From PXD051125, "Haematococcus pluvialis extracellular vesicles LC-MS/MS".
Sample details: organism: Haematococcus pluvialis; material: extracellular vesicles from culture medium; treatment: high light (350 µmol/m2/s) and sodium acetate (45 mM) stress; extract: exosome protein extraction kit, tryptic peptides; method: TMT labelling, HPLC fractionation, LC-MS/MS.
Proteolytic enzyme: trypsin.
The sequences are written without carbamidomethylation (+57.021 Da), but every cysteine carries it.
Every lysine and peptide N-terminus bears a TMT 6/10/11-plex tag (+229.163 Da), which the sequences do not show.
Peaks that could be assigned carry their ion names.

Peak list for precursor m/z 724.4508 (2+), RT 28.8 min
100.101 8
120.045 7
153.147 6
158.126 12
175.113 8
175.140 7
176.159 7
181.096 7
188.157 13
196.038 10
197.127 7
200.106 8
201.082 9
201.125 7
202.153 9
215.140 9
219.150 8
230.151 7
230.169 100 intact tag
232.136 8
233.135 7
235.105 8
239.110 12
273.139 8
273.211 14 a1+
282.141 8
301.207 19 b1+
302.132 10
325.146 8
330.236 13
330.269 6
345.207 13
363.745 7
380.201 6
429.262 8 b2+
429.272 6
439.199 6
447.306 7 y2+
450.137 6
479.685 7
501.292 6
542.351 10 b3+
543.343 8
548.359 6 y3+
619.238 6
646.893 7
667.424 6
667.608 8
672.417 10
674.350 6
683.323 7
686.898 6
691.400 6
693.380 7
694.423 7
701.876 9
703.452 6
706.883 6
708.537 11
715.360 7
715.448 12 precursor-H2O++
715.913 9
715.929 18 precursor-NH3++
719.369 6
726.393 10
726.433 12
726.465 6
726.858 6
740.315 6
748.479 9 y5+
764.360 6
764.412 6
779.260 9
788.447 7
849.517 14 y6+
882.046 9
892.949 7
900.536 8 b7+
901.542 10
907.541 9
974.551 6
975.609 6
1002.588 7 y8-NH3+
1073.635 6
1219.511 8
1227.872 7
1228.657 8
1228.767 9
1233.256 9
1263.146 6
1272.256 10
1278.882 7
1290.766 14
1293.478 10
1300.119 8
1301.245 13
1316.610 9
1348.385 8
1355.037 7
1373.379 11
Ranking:
#1 AQIGTSLTAK [likely, 75%]